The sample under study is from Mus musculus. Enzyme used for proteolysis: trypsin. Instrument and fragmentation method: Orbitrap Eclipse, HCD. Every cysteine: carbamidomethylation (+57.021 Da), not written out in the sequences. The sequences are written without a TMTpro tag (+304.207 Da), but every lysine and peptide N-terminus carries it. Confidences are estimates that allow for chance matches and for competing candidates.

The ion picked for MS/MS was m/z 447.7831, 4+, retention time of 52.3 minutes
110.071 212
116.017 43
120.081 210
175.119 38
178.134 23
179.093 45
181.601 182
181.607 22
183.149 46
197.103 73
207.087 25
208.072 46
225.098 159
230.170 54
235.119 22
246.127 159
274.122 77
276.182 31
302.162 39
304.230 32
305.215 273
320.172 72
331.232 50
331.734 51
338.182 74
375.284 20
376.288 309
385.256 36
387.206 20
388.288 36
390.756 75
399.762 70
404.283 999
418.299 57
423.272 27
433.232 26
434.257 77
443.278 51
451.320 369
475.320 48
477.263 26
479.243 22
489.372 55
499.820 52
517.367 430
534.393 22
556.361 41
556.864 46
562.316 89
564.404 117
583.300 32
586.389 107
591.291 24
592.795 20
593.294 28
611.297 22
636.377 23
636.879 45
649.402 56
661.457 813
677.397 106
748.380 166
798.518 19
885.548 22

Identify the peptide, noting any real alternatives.
1. VICILSHPIK	very strong

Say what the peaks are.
[(110.071, "immonium H"), (197.103, "int SH-CO"), (207.087, "int SH-H2O"), (225.098, "int SH"), (235.119, "int HP"), (246.127, "int IC-CO"), (274.122, "int IC"), (305.215, "whole tag"), (320.172, "int LSH-H2O"), (331.232, "y3++"), (338.182, "int LSH"), (376.288, "a1"), (387.206, "int ICI"), (399.762, "y4++"), (404.283, "b1"), (443.278, "y5++"), (451.320, "y1"), (489.372, "a2"), (499.820, "y6++"), (517.367, "b2"), (556.361, "y7++"), (556.864, "y7++ 13C"), (564.404, "y2"), (636.377, "y8++"), (649.402, "a3"), (661.457, "y3"), (677.397, "b3"), (798.518, "y4"), (885.548, "y5")]